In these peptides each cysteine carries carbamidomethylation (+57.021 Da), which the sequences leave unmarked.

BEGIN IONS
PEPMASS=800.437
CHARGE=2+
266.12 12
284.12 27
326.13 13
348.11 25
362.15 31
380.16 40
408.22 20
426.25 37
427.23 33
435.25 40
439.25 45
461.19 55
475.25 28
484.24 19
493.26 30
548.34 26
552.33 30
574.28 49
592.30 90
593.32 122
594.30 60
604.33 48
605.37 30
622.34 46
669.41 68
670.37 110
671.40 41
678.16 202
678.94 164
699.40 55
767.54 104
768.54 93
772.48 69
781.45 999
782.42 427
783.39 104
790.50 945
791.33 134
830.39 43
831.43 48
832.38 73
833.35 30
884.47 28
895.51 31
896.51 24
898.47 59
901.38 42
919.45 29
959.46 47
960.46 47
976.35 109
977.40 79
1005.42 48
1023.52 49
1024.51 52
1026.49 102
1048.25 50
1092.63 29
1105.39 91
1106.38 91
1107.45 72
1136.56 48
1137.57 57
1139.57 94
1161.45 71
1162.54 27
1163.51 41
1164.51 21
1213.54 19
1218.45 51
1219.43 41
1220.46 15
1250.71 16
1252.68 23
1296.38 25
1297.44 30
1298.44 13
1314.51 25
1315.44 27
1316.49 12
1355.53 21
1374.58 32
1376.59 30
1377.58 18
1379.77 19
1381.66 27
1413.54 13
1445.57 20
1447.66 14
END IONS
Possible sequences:
1. AM(ox)EIIQQAFINVAK(+8) | 90%
Mods: oxidation on M2 and a heavy SILAC label on K14 | Intensity explained: 13% | Cleavages seen: 11 of 13 | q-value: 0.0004 | Source protein: Interferon-induced GTP-binding protein Mx2 (MX2, P20592) | Residues: 523-536 | Stretches of unproven order: A1-M2, N11-V12
Assigned peaks: b3 348.11; y4 439.25; b4 461.19; y5 552.33; b5 574.28; y6 699.40; b7 830.39; b8-NH3 884.47; y8 898.47; b8 901.38; y9 1026.49; y10 1139.57; b10 1161.45; b10+i 1162.54; y11 1252.68; b12 1374.58; y12 1381.66; b13 1445.57

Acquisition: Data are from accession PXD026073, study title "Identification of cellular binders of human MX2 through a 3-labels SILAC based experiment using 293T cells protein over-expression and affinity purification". The biological material was derived from Homo sapiens. Experimental condition: strain: 293T; material: cell lysate; extract: streptavidin affinity purification. Digestion protease: trypsin. The measurements were made on LTQ Orbitrap Velos. Fragment masses are of low resolution, good to about 0.5 m/z.